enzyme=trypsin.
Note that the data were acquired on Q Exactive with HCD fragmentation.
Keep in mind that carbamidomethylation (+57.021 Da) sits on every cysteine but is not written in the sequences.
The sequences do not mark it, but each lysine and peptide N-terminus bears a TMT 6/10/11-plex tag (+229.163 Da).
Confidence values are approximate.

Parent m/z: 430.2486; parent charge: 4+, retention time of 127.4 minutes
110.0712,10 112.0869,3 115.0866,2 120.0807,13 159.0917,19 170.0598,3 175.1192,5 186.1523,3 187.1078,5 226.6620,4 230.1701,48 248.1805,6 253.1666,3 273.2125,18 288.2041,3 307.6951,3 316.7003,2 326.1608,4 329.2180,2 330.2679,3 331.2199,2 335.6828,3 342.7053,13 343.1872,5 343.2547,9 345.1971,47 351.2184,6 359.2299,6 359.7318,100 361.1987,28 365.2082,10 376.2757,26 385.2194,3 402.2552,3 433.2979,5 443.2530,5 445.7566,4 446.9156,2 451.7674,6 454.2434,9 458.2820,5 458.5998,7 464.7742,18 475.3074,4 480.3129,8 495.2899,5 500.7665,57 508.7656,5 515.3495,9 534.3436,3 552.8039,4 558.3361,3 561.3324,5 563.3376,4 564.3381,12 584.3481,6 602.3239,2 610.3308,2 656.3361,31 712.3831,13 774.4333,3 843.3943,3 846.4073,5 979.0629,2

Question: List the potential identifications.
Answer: DLRDVGDWRK
Confidence: secure, 99%
Other candidates: none found

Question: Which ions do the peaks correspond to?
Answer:
112.0869	immonium R-NH3
159.0917	immonium W
230.1701	tag ion
307.6951	b3++
343.1872	int WR
345.1971	b1
351.2184	y3-NH3++
359.7318	y3++
365.2082	b4++
376.2757	y1
385.2194	int LRD
443.2530	b6++
445.7566	y5++
458.2820	b2
458.5998	y9+++
495.2899	y6++
500.7665	b7++
515.3495	y2-NH3
552.8039	y7++
712.3831	b4-NH3

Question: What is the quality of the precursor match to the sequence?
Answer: Since the calculated m/z is 430.2492, the error works out to -1.4 ppm.

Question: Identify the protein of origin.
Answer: Troponin I, fast skeletal muscle (Tnni2, P13412), residues 154 to 163.